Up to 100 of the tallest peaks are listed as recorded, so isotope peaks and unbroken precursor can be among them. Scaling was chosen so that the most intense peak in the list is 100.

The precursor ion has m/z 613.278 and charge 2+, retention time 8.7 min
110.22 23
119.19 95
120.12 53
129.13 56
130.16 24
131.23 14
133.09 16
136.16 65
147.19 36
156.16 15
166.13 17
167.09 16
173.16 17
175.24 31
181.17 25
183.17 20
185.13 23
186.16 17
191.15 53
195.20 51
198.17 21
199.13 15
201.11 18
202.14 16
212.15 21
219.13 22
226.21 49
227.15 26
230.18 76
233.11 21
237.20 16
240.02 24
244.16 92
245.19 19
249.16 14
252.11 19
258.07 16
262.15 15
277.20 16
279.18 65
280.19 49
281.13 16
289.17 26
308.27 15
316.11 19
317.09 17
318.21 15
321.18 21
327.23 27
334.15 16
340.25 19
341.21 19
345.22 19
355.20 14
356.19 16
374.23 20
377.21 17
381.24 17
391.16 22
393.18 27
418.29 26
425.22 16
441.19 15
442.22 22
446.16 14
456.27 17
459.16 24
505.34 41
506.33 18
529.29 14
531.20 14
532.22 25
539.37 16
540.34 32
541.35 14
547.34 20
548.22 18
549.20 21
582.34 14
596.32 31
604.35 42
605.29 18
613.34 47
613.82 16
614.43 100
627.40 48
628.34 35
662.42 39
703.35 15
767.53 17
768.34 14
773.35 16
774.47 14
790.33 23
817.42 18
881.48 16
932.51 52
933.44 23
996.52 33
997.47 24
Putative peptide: TQDNYVNM[Oxidation]PK
Chance of being right: 0.99
Elemental formula: C51H80N14O19S | Monoisotopic mass: 1224.5445 Da | Bonds covered: 7 of 9 | From protein: receptor protein-tyrosine kinase (LOC413303, A0A7M7MLE0) | Precursor neutral mass: 1224.541 Da
Labelled peaks: 129.13 -> y1-H2O, 136.16 -> imm(Y), 147.19 -> y1, 212.15 -> b2-H2O, 226.21 -> y2-H2O, 230.18 -> b2, 244.16 -> y2, 327.23 -> b3-H2O, 345.22 -> b3, 374.23 -> y3-NH3, 391.16 -> y3, 441.19 -> b4-H2O, 442.22 -> b4-NH3, 459.16 -> b4, 505.34 -> y4, 506.33 -> y4+i, 703.35 -> b6-H2O, 767.53 -> y6, 817.42 -> b7-H2O, 881.48 -> y7, 996.52 -> y8, 997.47 -> y8+i

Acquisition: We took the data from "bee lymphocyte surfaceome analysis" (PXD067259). The sample was obtained from Apis mellifera. Protease for the digest: trypsin. Spectra were recorded on Orbitrap Exploris 240 using HCD fragmentation. Fragments were measured at unit resolution, so match them within 0.5 m/z.